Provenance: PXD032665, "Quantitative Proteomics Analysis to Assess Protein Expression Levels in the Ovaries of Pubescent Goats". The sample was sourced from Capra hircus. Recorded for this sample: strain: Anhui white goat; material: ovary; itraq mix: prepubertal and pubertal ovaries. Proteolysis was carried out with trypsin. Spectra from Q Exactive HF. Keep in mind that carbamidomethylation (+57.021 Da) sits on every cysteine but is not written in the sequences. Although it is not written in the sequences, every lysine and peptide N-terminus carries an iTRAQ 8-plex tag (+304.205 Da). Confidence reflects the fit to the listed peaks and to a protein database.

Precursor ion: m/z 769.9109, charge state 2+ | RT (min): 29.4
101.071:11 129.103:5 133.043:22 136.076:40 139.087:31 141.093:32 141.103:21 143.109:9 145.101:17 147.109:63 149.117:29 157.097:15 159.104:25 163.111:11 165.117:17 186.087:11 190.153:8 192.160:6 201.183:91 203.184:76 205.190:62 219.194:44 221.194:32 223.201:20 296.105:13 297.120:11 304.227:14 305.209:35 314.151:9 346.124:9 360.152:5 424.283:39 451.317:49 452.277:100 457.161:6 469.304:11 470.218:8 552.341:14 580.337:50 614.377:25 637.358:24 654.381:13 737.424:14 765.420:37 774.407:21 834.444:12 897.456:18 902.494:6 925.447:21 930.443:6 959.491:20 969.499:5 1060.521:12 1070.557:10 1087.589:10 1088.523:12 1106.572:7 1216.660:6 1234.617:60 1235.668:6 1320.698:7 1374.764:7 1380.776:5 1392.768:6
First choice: FQGQCYK
Estimated confidence: 98%
Other contenders: none in contention
Mods: only the fixed ones | Formula: C55[13C]14H107N17[15N]2O18S | Error: -6.5 ppm | Intensity explained: 37% | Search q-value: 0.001
Identified fragments: 451.317 -> y1 +K; 614.377 -> y2 +Y; 774.407 -> y3 +C; 959.491 -> y5 +GQ; 452.277 -> b1 +F; 580.337 -> b2 +Q; 637.358 -> b3 +G; 765.420 -> b4 +Q; 925.447 -> b5 +C; 1088.523 -> b6 +Y; 424.283 -> a1; 552.341 -> a2; 737.424 -> a4; 897.456 -> a5; 1060.521 -> a6; 101.071 -> immonium Q; 133.043 -> immonium C(cam); 136.076 -> immonium Y